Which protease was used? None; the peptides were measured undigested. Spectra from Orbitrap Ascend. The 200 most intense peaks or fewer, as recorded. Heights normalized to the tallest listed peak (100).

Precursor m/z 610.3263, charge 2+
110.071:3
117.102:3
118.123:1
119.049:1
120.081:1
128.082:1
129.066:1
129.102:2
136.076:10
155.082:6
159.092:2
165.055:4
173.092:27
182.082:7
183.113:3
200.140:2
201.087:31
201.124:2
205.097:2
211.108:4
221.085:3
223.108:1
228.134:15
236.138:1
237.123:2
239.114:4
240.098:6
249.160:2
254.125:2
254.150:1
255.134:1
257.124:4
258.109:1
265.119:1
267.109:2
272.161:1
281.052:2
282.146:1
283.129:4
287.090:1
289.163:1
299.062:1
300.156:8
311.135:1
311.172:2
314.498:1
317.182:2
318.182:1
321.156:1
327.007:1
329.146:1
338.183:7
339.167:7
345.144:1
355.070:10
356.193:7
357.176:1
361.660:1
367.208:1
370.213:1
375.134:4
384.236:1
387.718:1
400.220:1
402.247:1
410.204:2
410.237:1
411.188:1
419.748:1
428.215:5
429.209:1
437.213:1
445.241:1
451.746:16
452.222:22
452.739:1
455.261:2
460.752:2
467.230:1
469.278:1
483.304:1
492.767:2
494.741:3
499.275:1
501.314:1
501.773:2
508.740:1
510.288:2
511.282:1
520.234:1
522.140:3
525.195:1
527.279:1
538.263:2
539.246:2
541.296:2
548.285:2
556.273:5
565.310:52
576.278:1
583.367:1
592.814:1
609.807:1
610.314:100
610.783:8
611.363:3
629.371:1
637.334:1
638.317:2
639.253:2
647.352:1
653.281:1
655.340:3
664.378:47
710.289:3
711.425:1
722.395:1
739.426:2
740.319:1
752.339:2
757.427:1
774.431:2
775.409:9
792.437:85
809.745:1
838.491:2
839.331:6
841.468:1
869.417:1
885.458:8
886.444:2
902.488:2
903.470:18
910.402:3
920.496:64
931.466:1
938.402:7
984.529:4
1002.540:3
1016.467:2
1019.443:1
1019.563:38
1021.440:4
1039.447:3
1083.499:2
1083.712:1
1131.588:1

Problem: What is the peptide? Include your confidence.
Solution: AEVQQVLNRY
Match confidence: 99%

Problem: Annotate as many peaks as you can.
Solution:
136.076 Imm-Y
173.092 a2
182.082 y1
200.140 internal-VQ-CO
201.087 b2
228.134 internal-VQ
257.124 internal-QQ
272.161 a3
282.146 b3-H2O
300.156 b3
321.156 y2-NH3
338.183 y2
339.167 internal-EVQ-H2O
356.193 internal-VQQ
357.176 internal-EVQ
384.236 internal-LNR
400.220 a4
410.204 b4-H2O
411.188 b4-NH3
428.215 b4
452.222 y3
455.261 internal-VQQV
460.752 y7^2
469.278 internal-QQVL
483.304 internal-VLNR
501.773 y8-NH3^2
510.288 y8^2
538.263 b5-H2O
539.246 b5-NH3
548.285 y4-NH3
556.273 b5
565.310 y4
637.334 b6-H2O
638.317 b6-NH3
647.352 y5-NH3
655.340 b6
664.378 y5
775.409 y6-NH3
792.437 y6
903.470 y7-NH3
920.496 y7
1002.540 y8-NH3
1019.563 y8
1131.588 y9-NH3

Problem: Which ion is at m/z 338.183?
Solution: m/z 338.183, ion y2, the last 2 residues (RY), charge 1+.

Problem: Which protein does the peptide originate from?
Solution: Epithelial splicing regulatory protein 2 (ESRP2, Q9H6T0), residues 439 to 448.

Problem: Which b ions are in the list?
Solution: b2, b3, b4, b5 and b6.